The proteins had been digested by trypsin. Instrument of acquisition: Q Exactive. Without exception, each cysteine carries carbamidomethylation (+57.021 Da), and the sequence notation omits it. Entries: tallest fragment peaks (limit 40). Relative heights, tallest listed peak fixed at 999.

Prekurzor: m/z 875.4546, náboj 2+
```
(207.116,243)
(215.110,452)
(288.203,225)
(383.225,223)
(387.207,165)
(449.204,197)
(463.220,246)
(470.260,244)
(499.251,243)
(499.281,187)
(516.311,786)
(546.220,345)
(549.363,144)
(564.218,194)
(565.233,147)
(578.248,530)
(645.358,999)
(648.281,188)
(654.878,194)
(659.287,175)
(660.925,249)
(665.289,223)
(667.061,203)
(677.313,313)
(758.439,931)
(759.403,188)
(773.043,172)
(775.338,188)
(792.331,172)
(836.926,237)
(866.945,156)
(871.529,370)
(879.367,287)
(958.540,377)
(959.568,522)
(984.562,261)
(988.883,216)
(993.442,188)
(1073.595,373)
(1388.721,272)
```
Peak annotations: 288.203 = y2 +LR | 516.311 = y4 +LD | 645.358 = y5 +E | 758.439 = y6 +I | 871.529 = y7 +L | 958.540 = y8 +S | 1073.595 = y9 +D | 1388.721 = y12 +SDL | 449.204 = b4 | 677.313 = b6 +DL | 792.331 = b7 +D | 879.367 = b8 +S | 499.281 = y4-NH3 | 759.403 = y13-H2O++ | 546.220 = b5-H2O | 866.945 = p-NH3++ | 463.220 = int(FSDL)
Likeliest peptide: DVFSDLDSLIELDLR
Est. probability: 99%
Next best: nothing close
Mods: none
Theoretical neutral mass: 1748.8832 Da
Share of listed intensity explained: 53%
Bonds covered: 9 of 14
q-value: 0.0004
Residues the ladder does not order: D1-F3, D5-L6, L12-D13, L14-R15